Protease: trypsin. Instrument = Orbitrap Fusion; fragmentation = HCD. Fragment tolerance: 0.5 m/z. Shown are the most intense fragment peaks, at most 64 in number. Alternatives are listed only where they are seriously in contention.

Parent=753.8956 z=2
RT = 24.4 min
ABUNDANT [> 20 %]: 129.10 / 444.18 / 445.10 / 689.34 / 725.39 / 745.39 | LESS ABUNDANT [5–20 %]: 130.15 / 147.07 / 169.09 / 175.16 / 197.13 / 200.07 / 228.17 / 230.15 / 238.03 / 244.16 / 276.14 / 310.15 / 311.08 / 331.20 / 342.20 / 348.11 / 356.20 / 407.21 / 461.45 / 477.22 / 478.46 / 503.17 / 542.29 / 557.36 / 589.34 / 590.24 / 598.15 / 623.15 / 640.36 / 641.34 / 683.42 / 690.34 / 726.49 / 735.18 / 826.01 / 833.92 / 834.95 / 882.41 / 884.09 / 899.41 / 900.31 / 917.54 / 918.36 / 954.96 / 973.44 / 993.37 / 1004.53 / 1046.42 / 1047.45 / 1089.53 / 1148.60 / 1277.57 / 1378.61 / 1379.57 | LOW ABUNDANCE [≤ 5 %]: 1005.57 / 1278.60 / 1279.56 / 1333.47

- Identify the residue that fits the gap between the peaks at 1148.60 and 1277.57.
  A residue mass of 129.04, that of glutamate (E), matches the observed gap of 128.97.

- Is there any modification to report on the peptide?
  None to report.

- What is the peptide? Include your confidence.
  KTETMNVLIESNK - 0.99

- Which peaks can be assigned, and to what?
  - y1-H2O, 129.10
- y4, 477.22
- y1, 147.07
- a3 or y3-NH3, 331.20
- y12, 1378.61
- y2-NH3, 244.16
- y12 isotope, 1379.57
- b8, 917.54
- y11, 1277.57
- y3, 348.11
- b8-NH3, 900.31
- b2, 230.15
- b3-NH3, 342.20
- b8 isotope, 918.36
- y10, 1148.60
- y11 isotope, 1278.60